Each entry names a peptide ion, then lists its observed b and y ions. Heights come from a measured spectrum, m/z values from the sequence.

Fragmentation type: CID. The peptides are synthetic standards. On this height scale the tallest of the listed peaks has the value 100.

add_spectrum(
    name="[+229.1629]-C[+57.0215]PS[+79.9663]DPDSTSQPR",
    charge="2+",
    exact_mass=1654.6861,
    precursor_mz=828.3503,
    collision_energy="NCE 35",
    peak_mz=np.array([272.172, 338.175, 390.201, 400.230, 487.262, 501.728, 585.227, 588.310, 633.754, 654.252, 675.342, 769.279, 790.369, 887.422, 981.359, 1002.449, 1068.391, 1169.447, 1266.500, 1384.529, 1481.582]),
    relInt=np.array([5, 1, 32, 2, 6, 2, 3, 3, 2, 6, 49, 61, 16, 100, 20, 13, 1, 12, 7, 2, 3]),
    assignment=["y2+", "y6++", "b1+", "y3+", "y4+", "y9++", "y10++", "y5+", "y11++", "b3+", "y6+", "b4+", "y7+", "y8+", "b6+", "y9+", "b7+", "y10+", "y11+", "b10+", "b11+"]
)

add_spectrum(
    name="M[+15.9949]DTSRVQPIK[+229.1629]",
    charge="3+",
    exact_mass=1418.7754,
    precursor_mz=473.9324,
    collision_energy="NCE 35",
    peak_mz=np.array([245.184, 263.070, 293.710, 304.129, 353.663, 357.739, 364.117, 376.276, 407.273, 417.692, 451.149, 466.219, 485.324, 489.360, 522.761, 528.840, 579.364, 586.413, 607.250, 636.877, 706.319, 714.471, 834.377]),
    relInt=np.array([3, 20, 38, 1, 4, 3, 4, 33, 2, 100, 1, 3, 3, 7, 7, 16, 42, 79, 3, 12, 6, 1, 16]),
    assignment=["y2++", "b2+", "y3++", "b5++", "b6++", "y4++", "b3+", "y1+", "y5++", "b7++", "b4+", "b8++", "y6++", "y2+", "b9++", "y7++", "y8++", "y3+", "b5+", "y9++", "b6+", "y4+", "b7+"]
)

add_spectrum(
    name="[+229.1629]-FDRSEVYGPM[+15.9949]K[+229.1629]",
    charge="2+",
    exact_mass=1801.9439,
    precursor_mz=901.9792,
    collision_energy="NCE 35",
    peak_mz=np.array([376.276, 377.239, 492.266, 620.364, 648.367, 656.350, 677.385, 713.864, 735.399, 840.449, 864.441, 939.517, 963.510, 1126.573, 1155.592, 1183.594, 1311.693, 1427.683]),
    relInt=np.array([40, 20, 70, 10, 30, 100, 40, 20, 10, 70, 80, 30, 50, 70, 20, 30, 30, 20]),
    assignment=["y1+", "b1+", "b2+", "y3+", "b3+", "y9++", "y4+", "y10++", "b4+", "y5+", "b5+", "y6+", "b6+", "b7+", "y8+", "b8+", "y9+", "b10+"]
)

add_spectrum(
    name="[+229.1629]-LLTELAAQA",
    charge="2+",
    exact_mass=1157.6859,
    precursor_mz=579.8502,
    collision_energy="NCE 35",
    peak_mz=np.array([218.114, 289.151, 343.254, 360.188, 456.338, 473.272, 557.386, 686.429, 799.513, 870.550, 941.587]),
    relInt=np.array([21, 11, 7, 7, 11, 7, 21, 25, 54, 100, 82]),
    assignment=["y2+", "y3+", "b1+", "y4+", "b2+", "y5+", "b3+", "b4+", "b5+", "b6+", "b7+"]
)

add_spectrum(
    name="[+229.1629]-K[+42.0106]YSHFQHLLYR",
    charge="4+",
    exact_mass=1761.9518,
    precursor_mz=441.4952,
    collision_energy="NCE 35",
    peak_mz=np.array([175.119, 277.161, 282.679, 312.171, 325.689, 338.182, 351.208, 354.857, 371.870, 394.219, 400.276, 400.881, 415.238, 451.266, 467.753, 475.933, 488.772, 530.287, 531.782, 557.301, 564.350, 600.312, 600.817, 656.854, 701.409, 713.396, 1062.557]),
    relInt=np.array([6, 2, 8, 1, 2, 27, 6, 1, 3, 6, 12, 11, 3, 50, 5, 4, 7, 2, 21, 5, 16, 100, 17, 9, 3, 2, 2]),
    assignment=["y1+", "y6+++", "y4++", "b5+++", "b3++", "y2+", "y5++", "b6+++", "y8+++", "b4++", "b1+", "y9+++", "y6++", "y3+", "b5++", "b9+++", "y7++", "b10+++", "b6++", "y8++", "y4+", "b7++", "y9++", "b8++", "y5+", "b9++", "b6+"]
)